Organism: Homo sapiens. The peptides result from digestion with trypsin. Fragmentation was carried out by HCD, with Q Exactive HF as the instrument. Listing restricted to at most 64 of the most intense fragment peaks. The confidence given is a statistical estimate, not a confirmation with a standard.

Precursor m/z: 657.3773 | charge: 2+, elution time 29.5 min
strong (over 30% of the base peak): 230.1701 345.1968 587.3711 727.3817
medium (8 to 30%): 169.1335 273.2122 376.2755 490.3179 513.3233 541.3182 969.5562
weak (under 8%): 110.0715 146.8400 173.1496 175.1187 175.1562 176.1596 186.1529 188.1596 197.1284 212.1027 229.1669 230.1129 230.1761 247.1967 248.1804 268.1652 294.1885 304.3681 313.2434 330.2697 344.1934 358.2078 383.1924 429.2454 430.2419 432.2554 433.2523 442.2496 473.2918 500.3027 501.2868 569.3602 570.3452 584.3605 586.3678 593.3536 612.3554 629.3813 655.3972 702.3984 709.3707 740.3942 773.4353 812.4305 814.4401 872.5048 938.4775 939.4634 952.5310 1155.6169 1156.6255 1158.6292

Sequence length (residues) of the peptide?
Residue count: 8.

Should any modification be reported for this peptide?
Yes, it bears a TMT 6/10/11-plex tag on the N-terminus and a TMT 6/10/11-plex tag on K8.

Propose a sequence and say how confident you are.
[TMT6plex]-DPVADPNK[TMT6plex]
How sure: very high, 99%

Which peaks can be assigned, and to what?
169.13 [PV-CO internal], 197.13 [PV internal], 212.10 [PN internal], 230.17 [intact tag], 268.17 [PVA internal], 345.20 [b1], 376.28 [y1], 383.19 [PVAD internal], 442.25 [b2], 473.29 [y2-NH3], 490.32 [y2], 513.32 [a3], 541.32 [b3], 569.36 [y3-H2O], 570.35 [y3-NH3], 584.36 [a4], 587.37 [y3], 612.36 [b4], 702.40 [y4], 709.37 [b5-H2O], 727.38 [b5], 773.44 [y5], 872.50 [y6], 938.48 [b7], 952.53 [y7-NH3], 969.56 [y7]

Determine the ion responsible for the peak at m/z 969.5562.
The ion y7 gives the peak at m/z 969.5562; it corresponds to the last 7 residues (PVADPNK), charge 1+.

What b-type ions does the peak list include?
b1, b2, b3, b4, b5 and b7.

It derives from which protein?
Nicotinamide phosphoribosyltransferase (NAMPT, P43490), residues 416 to 423.